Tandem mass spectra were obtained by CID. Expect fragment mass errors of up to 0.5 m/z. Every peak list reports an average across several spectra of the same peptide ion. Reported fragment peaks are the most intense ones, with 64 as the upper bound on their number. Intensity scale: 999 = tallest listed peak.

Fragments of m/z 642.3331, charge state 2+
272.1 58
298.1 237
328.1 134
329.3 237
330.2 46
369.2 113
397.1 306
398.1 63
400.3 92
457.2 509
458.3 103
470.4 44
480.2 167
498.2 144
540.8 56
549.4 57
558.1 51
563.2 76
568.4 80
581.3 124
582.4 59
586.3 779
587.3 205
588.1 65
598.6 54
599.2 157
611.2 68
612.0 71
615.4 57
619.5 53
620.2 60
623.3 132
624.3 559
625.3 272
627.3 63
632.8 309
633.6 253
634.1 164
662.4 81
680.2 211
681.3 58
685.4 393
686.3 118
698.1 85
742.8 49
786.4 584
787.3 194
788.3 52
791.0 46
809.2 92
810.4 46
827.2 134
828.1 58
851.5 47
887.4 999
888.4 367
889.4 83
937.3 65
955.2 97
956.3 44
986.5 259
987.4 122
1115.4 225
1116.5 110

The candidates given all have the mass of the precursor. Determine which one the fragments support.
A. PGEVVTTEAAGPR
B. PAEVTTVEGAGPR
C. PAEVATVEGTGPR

Option B: PAEVTTVEGAGPR.

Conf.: 99%
Labelled peaks:
272.1  y2+
298.1  b3+
329.3  y3+
369.2  a4+
397.1  b4+
398.1  b4+ isotope
400.3  y4+
457.2  y5+
458.3  y5+ isotope
470.4  a5+
480.2  b5-H2O+
498.2  b5+
581.3  b6-H2O+
582.4  b6-H2O+ isotope
586.3  y6+
587.3  y6+ isotope
599.2  b6+
634.1  parent-NH3++
680.2  b7-H2O+
681.3  b7-H2O+ isotope
685.4  y7+
686.3  y7+ isotope
786.4  y8+
787.3  y8+ isotope
827.2  b8+
828.1  b8+ isotope
887.4  y9+
888.4  y9+ isotope
937.3  b10-H2O+
986.5  y10+
987.4  y10+ isotope
1115.4  y11+
1116.5  y11+ isotope